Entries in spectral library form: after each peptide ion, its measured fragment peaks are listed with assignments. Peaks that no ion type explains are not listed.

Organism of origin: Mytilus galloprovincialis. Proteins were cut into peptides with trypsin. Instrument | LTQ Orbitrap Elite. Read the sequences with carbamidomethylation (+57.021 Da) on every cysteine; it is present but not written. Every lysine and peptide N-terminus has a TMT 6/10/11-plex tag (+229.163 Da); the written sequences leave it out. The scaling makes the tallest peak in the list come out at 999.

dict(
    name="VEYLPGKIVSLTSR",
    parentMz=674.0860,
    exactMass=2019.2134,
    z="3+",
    peakList=[(230.172, 999, "intact tag"), (1286.807, 875, "y10"), (458.285, 615, "b2"), (621.349, 544, "b3"), (734.435, 374, "b4"), (175.120, 284, "y1"), (2020.229, 280, "precursor"), (301.246, 272, "a1"), (1245.766, 233, "b7"), (329.241, 229, "b1"), (136.077, 188, "imm(Y)"), (593.354, 185, "a3"), (625.428, 137, "internal LPGK"), (1358.855, 121, "b8"), (1692.004, 121, "y13"), (512.343, 118, "internal PGK"), (1544.954, 114, "b10"), (662.388, 112, "y6"), (706.439, 112, "a4"), (775.472, 108, "y7"), (158.093, 97, "y1-NH3"), (724.497, 92, "internal PGKIV")]
)
Chance of being right: 99%

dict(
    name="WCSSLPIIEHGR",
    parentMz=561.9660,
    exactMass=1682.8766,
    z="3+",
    peakList=[(750.344, 999, "b4"), (611.324, 835, "y5"), (821.462, 760, "y7"), (230.170, 713, "intact tag"), (663.312, 675, "b3"), (722.348, 647, "a4"), (110.071, 589, "imm(H)"), (576.280, 555, "b2"), (183.149, 521, "internal LP-CO"), (724.410, 466, "y6"), (369.199, 436, "y3"), (732.333, 416, "b4-H2O"), (175.119, 356, "y1"), (352.173, 340, "y3-NH3"), (498.242, 304, "y4"), (211.144, 285, "internal LP"), (416.250, 266, "b1"), (635.318, 255, "a3"), (863.430, 170, "b5"), (267.109, 169, "internal EH"), (835.431, 169, "a5"), (232.140, 160, "y2"), (645.302, 160, "b3-H2O"), (804.431, 156, "y7-NH3"), (249.099, 114, "internal EH-H2O"), (158.092, 108, "y1-NH3"), (845.412, 100, "b5-H2O"), (195.087, 99, "internal HG")]
)
Chance of being right: 99%

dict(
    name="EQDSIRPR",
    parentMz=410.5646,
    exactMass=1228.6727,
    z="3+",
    peakList=[(175.119, 999, "y1"), (272.171, 963, "y2"), (602.298, 924, "b3"), (628.385, 737, "y5"), (230.170, 584, "intact tag"), (359.213, 579, "b1"), (611.362, 531, "y5-NH3"), (487.271, 436, "b2"), (255.145, 427, "y2-NH3"), (524.329, 368, "y4-NH3"), (689.330, 326, "b4"), (726.391, 322, "y6-NH3"), (331.218, 211, "a1"), (1229.676, 203, "precursor"), (102.055, 188, "imm(E)"), (112.087, 186, "imm(R-NH3)"), (158.092, 164, "y1-NH3"), (854.446, 159, "y7-NH3"), (585.268, 119, "b3-NH3"), (459.275, 108, "a2")]
)
Chance of being right: 99%